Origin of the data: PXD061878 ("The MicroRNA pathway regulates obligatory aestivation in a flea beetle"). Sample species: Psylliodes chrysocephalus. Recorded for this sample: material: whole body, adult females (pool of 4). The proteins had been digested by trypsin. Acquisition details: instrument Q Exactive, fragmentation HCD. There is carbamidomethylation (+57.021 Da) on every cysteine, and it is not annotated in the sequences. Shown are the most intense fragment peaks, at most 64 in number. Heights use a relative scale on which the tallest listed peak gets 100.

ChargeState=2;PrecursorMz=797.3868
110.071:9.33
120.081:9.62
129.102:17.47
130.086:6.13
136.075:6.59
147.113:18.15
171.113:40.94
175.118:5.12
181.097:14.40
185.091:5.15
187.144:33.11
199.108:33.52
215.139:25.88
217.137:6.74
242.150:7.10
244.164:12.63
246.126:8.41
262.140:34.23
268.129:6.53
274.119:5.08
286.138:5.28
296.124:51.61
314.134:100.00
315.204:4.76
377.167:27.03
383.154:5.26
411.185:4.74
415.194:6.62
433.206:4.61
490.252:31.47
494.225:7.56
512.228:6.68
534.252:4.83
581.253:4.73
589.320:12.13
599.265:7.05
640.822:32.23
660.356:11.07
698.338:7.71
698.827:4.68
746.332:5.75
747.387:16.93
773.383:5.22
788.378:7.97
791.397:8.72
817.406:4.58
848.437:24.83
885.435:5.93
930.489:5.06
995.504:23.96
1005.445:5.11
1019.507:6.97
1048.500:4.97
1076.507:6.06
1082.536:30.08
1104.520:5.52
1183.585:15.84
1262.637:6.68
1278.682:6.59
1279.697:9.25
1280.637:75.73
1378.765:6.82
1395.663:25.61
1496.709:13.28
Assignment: PTDPTSFTSAVIDDK (prob. 0.99)
Precursor error: +1.3 ppm
Explained intensity: 76%
Bonds covered: 14 of 14
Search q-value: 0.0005
Observed mass: 1592.759 Da
Cleavage: one end was not made by the enzyme
Residues the ladder does not order: none
Peaks accounted for:
110.071:9.33 unassigned
120.081:9.62 Imm-F
129.102:17.47 y1-H2O
130.086:6.13 y1-NH3
136.075:6.59 unassigned
147.113:18.15 y1
171.113:40.94 a2
175.118:5.12 unassigned
181.097:14.40 b2-H2O
185.091:5.15 unassigned
187.144:33.11 unassigned
199.108:33.52 b2
215.139:25.88 unassigned
217.137:6.74 unassigned
242.150:7.10 unassigned
244.164:12.63 unassigned
246.126:8.41 unassigned
262.140:34.23 y2
268.129:6.53 unassigned
274.119:5.08 unassigned
286.138:5.28 a3
296.124:51.61 b3-H2O
314.134:100.00 b3
315.204:4.76 unassigned
377.167:27.03 y3
383.154:5.26 unassigned
411.185:4.74 b4
415.194:6.62 unassigned
433.206:4.61 PTSF internal
490.252:31.47 y4
494.225:7.56 b5-H2O
512.228:6.68 unassigned
534.252:4.83 PTSFT internal
581.253:4.73 b6-H2O
589.320:12.13 y5
599.265:7.05 b6
640.822:32.23 y12++
660.356:11.07 y6
698.338:7.71 y13++
698.827:4.68 unassigned
746.332:5.75 b7
747.387:16.93 y7
773.383:5.22 unassigned
788.378:7.97 precursor-H2O++
791.397:8.72 unassigned
817.406:4.58 unassigned
848.437:24.83 y8
885.435:5.93 unassigned
930.489:5.06 unassigned
995.504:23.96 y9
1005.445:5.11 b10
1019.507:6.97 unassigned
1048.500:4.97 unassigned
1076.507:6.06 unassigned
1082.536:30.08 y10
1104.520:5.52 b11
1183.585:15.84 y11
1262.637:6.68 y12-H2O
1278.682:6.59 unassigned
1279.697:9.25 unassigned
1280.637:75.73 y12
1378.765:6.82 unassigned
1395.663:25.61 y13
1496.709:13.28 y14